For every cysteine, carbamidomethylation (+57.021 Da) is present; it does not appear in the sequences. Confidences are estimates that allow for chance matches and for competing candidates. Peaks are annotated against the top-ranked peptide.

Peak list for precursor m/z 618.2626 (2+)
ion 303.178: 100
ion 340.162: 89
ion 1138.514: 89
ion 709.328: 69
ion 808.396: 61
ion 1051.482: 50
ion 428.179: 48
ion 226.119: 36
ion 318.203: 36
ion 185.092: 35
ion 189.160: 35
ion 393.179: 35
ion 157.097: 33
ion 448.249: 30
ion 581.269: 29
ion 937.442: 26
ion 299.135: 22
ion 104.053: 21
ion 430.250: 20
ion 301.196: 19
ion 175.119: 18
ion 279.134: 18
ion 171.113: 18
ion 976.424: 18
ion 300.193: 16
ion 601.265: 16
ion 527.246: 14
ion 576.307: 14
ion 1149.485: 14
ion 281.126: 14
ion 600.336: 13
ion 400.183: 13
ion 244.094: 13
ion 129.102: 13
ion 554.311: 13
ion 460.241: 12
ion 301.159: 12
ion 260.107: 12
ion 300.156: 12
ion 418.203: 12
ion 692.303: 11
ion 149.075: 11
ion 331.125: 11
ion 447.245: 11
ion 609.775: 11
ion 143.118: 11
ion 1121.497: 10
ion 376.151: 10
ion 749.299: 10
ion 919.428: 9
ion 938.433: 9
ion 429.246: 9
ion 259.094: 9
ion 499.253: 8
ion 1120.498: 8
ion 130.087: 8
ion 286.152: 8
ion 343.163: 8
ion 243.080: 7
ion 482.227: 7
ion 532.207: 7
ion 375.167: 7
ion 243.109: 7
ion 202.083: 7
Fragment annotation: y6 749.30, y8 +NL 976.42, b2 +MQ 260.11, b5 +NLN 601.27, y1-18 129.10, y1-17 130.09, b2-17 243.08, immonium M 104.05
What it could be: {"MQNLNEDDEK": "90%"}
Mods: none
Monoisotopic mass: 1234.5136 Da
Precursor mass error: -2.4 ppm
Intensity explained: 8%
Backbone bonds with an ion: 3 of 9
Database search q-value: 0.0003
Organism: Gallus gallus

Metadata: Experimental condition: organism: Gallus gallus; fraction: high-pH fraction 7. The protease here was trypsin. The fragmentation method was HCD, and the measurements were made on Q Exactive.